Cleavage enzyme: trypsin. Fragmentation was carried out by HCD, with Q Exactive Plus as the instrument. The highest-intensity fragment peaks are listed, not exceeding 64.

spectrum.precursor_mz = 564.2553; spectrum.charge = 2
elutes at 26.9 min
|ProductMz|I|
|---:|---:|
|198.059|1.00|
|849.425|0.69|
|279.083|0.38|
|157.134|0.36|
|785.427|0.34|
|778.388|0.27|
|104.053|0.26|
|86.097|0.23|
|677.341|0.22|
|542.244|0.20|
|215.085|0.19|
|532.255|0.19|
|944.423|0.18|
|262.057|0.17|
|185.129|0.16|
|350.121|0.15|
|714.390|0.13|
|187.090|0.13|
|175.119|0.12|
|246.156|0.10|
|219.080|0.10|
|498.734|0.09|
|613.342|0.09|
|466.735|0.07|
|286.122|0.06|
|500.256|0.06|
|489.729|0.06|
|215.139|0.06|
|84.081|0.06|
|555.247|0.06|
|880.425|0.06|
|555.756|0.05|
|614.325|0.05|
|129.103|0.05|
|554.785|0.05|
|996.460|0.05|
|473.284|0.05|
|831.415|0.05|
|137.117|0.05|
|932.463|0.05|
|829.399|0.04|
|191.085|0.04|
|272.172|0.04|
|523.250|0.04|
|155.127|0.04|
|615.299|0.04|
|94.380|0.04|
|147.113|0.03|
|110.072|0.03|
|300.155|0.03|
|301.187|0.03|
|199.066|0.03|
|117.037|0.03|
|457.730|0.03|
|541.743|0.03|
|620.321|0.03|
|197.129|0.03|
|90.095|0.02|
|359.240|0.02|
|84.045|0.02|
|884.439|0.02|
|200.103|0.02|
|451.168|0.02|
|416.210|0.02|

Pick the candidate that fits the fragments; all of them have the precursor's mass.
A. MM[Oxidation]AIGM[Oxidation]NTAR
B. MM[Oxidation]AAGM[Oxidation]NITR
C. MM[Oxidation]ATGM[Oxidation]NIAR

C

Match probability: 0.99
Peak identities: 849.425 is y(8), 279.083 is b(2), 785.427 is y(8)-CH4SO, 778.388 is y(7), 104.053 is imm(M), 86.097 is imm(L/I), 677.341 is y(6), 215.085 is b(2)-CH4SO, 532.255 is precursor-CH4SO²⁺, 350.121 is b(3), 714.390 is y(7)-CH4SO, 175.119 is y(1), 246.156 is y(2), 498.734 is y(9)²⁺, 613.342 is y(6)-CH4SO, 466.735 is y(9)-CH4SO²⁺, 286.122 is b(3)-CH4SO, 489.729 is y(9)-H2O²⁺, 555.247 is precursor-H2O²⁺, 996.460 is y(9), 473.284 is y(4), 831.415 is y(8)-H2O, 932.463 is y(9)-CH4SO, 620.321 is y(5), 359.240 is y(3), 451.168 is b(4), 416.210 is y(8)-H2O²⁺